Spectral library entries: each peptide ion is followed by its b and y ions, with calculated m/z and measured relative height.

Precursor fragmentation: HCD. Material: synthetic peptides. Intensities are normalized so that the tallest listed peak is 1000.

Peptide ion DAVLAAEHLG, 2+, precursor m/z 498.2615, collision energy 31
187.071 : 1000 (b2)
189.123 : 30 (y2)
286.140 : 900 (b3)
326.182 : 380 (y3)
355.695 : 50 (y7++)
399.224 : 120 (b4)
405.229 : 20 (y8++)
455.225 : 150 (y4)
470.261 : 30 (b5)
526.262 : 340 (y5)
597.299 : 930 (y6)
710.383 : 930 (y7)
809.452 : 130 (y8)

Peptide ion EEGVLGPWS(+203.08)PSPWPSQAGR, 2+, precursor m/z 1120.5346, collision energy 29
232.140 : 100 (y2)
259.092 : 30 (b2)
303.178 : 90 (y3)
316.114 : 80 (b3)
415.182 : 200 (b4)
518.268 : 30 (y5)
528.266 : 90 (b5)
585.288 : 120 (b6)
615.321 : 730 (y6)
801.400 : 30 (y7)
868.420 : 60 (b8)
898.453 : 340 (y8)
985.485 : 90 (y9)
1082.538 : 1000 (y10)
1372.649 : 30 (y11)

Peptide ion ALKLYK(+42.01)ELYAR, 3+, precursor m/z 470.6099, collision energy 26
175.119 : 110 (y1)
185.128 : 160 (b2)
205.113 : 40 (y3++)
246.156 : 200 (y2)
261.655 : 60 (y4++)
313.223 : 40 (b3)
380.242 : 100 (b6++)
409.219 : 960 (y3)
411.229 : 120 (y6++)
426.307 : 150 (b4)
444.763 : 100 (b7++)
492.761 : 50 (y7++)
501.305 : 10 (b8++)
522.303 : 660 (y4)
549.303 : 20 (y8++)
589.371 : 180 (b5)
613.351 : 1000 (y9++)
651.346 : 700 (y5)
669.893 : 240 (y10++)
759.476 : 110 (b6)
821.452 : 70 (y6)
888.519 : 250 (b7)
984.515 : 80 (y7)
1001.603 : 30 (b8)
1097.599 : 60 (y8)

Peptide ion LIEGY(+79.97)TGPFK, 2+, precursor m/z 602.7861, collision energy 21
147.113 : 30 (y1)
227.175 : 810 (b2)
356.218 : 160 (b3)
413.239 : 10 (b4)
448.255 : 30 (y4)
489.702 : 230 (y8++)
546.244 : 170 (y9++)
549.303 : 50 (y5)
656.269 : 30 (b5)
757.317 : 10 (b6)
792.333 : 40 (y6)
849.354 : 380 (y7)
978.397 : 1000 (y8)
1058.459 : 20 (b9)
1091.481 : 40 (y9)

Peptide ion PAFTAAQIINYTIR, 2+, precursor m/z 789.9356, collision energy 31
169.097 : 750 (b2)
175.119 : 190 (y1)
288.203 : 40 (y2)
316.166 : 430 (b3)
389.251 : 120 (y3)
417.213 : 250 (b4)
488.250 : 170 (b5)
510.795 : 30 (y8++)
552.314 : 120 (y4)
559.287 : 190 (b6)
666.357 : 310 (y5)
687.346 : 180 (b7)
779.441 : 770 (y6)
800.430 : 100 (b8)
892.525 : 560 (y7)
1020.584 : 800 (y8)
1091.621 : 1000 (y9)
1162.658 : 750 (y10)
1263.706 : 590 (y11)
1410.774 : 310 (y12)
1481.811 : 140 (y13)

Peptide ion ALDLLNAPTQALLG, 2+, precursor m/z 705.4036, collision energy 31
185.128 : 280 (b2)
189.123 : 1000 (y2)
300.155 : 780 (b3)
302.207 : 80 (y3)
413.239 : 640 (b4)
526.324 : 410 (b5)
640.366 : 320 (b6)
699.404 : 270 (y7)
711.404 : 700 (b7)
770.441 : 130 (y8)
808.456 : 30 (b8)
884.484 : 40 (y9)
909.504 : 70 (b9)
1037.563 : 250 (b10)
1108.600 : 920 (b11)
1221.684 : 210 (b12)

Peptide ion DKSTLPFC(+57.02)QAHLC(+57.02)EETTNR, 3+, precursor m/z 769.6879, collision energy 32
175.119 : 80 (y1)
244.129 : 190 (b2)
289.162 : 20 (y2)
331.161 : 70 (b3)
390.210 : 30 (y3)
432.209 : 40 (b4)
491.257 : 110 (y4)
511.732 : 20 (y8++)
545.293 : 80 (b5)
580.262 : 80 (y9++)
615.780 : 30 (y10++)
620.300 : 70 (y5)
643.303 : 20 (b11++)
679.810 : 30 (y11++)
749.342 : 60 (y6)
759.825 : 170 (y12++)
833.359 : 110 (y13++)
881.885 : 1000 (y14++)
909.373 : 310 (y7)
938.427 : 110 (y15++)
959.427 : 20 (b16++)
988.951 : 50 (y16++)
1022.457 : 320 (y8)
1032.467 : 130 (y17++)
1066.972 : 20 (b18++)
1159.516 : 270 (y9)
1230.553 : 170 (y10)
1358.612 : 100 (y11)
1518.642 : 40 (y12)
1665.711 : 30 (y13)
1762.764 : 40 (y14)

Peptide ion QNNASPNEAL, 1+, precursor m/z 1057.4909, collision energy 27
243.109 : 30 (b2)
357.152 : 30 (b3)
428.189 : 100 (b4)
446.225 : 10 (y4)
515.221 : 190 (b5)
543.277 : 1000 (y5)
630.309 : 250 (y6)
701.346 : 40 (y7)
726.317 : 20 (b7)
815.389 : 50 (y8)
855.359 : 70 (b8)
926.396 : 110 (b9)

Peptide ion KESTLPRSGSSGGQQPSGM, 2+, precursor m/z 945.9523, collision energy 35
150.058 : 80 (y1)
207.080 : 50 (y2)
258.145 : 70 (b2)
294.112 : 200 (y3)
345.177 : 50 (b3)
391.165 : 1000 (y4)
519.223 : 40 (y5)
559.309 : 80 (b5)
686.844 : 180 (b14++)
750.874 : 260 (b15++)
799.400 : 80 (b16++)
842.916 : 50 (b17++)
1130.580 : 30 (b11)
1187.601 : 50 (b12)
1244.623 : 50 (b13)
1332.596 : 170 (y14)
1372.682 : 140 (b14)
1500.740 : 140 (b15)

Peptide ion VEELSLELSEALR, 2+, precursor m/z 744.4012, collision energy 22
175.119 : 190 (y1)
229.118 : 560 (b2)
288.203 : 130 (y2)
358.161 : 680 (b3)
359.240 : 170 (y3)
471.245 : 410 (b4)
488.283 : 280 (y4)
558.277 : 230 (b5)
565.824 : 30 (y10++)
575.315 : 680 (y5)
630.346 : 230 (y11++)
671.361 : 210 (b6)
688.399 : 600 (y6)
694.867 : 80 (y12++)
800.404 : 250 (b7)
817.441 : 910 (y7)
913.488 : 180 (b8)
930.525 : 520 (y8)
1000.520 : 80 (b9)
1017.557 : 1000 (y9)
1129.562 : 20 (b10)
1130.642 : 320 (y10)
1200.599 : 50 (b11)
1259.684 : 350 (y11)
1313.683 : 40 (b12)
1388.727 : 20 (y12)

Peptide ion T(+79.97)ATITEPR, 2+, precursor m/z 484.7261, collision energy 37
175.119 : 100 (y1)
253.058 : 20 (b2)
272.172 : 870 (y2)
401.214 : 80 (y3)
502.262 : 1000 (y4)
615.346 : 220 (y5)
716.394 : 80 (y6)
787.431 : 30 (y7)

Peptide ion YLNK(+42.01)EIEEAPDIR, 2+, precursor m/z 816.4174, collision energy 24
175.119 : 90 (y1)
277.155 : 180 (b2)
288.203 : 500 (y2)
391.198 : 130 (b3)
403.230 : 30 (y3)
500.283 : 1000 (y4)
561.303 : 300 (b4)
571.320 : 560 (y5)
621.322 : 80 (y10++)
678.344 : 470 (y11++)
690.346 : 370 (b5)
700.362 : 410 (y6)
734.886 : 70 (y12++)
803.430 : 250 (b6)
829.405 : 870 (y7)
932.472 : 140 (b7)
942.489 : 740 (y8)
1061.515 : 180 (b8)
1071.532 : 710 (y9)
1132.552 : 300 (b9)
1241.637 : 230 (y10)
1344.632 : 40 (b11)
1355.680 : 250 (y11)
1457.716 : 10 (b12)

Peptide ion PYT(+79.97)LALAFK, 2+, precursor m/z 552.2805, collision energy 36
147.113 : 910 (y1)
261.123 : 410 (b2)
294.181 : 1000 (y2)
365.218 : 760 (y3)
442.137 : 320 (b3)
478.302 : 500 (y4)
549.340 : 570 (y5)
555.221 : 80 (b4)
626.259 : 200 (b5)
662.424 : 520 (y6)
739.343 : 40 (b6)
843.438 : 20 (y7)
1006.501 : 20 (y8)